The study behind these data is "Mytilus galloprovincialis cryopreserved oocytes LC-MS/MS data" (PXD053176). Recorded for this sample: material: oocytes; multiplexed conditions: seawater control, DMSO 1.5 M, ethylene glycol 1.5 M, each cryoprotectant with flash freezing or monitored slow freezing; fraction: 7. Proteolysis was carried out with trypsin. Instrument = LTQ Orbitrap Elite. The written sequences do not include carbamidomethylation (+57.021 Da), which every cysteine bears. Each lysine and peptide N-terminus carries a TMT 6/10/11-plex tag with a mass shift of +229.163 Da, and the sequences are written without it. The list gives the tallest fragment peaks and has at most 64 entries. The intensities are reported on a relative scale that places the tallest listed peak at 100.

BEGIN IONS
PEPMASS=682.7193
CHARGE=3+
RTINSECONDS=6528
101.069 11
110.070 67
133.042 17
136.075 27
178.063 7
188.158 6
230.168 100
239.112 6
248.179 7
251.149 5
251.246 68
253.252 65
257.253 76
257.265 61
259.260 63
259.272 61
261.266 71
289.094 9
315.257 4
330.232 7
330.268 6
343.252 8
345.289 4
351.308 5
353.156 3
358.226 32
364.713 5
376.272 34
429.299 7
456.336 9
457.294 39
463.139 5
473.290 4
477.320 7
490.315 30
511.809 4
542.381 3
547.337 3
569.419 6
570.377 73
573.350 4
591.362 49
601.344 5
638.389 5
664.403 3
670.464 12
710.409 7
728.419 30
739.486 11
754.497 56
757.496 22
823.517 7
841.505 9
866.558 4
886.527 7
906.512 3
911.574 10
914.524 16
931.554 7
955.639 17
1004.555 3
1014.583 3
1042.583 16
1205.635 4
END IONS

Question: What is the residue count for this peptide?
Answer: Residues: 13.

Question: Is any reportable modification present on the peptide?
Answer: The answer is no.

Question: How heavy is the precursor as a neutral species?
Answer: 2045.136 Da = 3 × (m/z − 1.00728).

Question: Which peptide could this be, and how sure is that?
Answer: QVILACQYLHTNK
Confidence in the match: 99%

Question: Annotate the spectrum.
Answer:
376.272 y1
490.315 y2
591.362 y3
728.419 y4
364.713 y4²⁺
841.505 y5
1004.555 y6
358.226 b1
457.294 b2
570.377 b3
754.497 b5
914.524 b6
1042.583 b7
1205.635 b8
473.290 y2-NH3
573.350 y3-H2O
710.409 y4-H2O
330.232 a1
429.299 a2
542.381 a3
886.527 a6
1014.583 a7
353.156 internal HTN
101.069 immonium Q
110.070 immonium H
133.042 immonium C(cam)
136.075 immonium Y
230.168 tag ion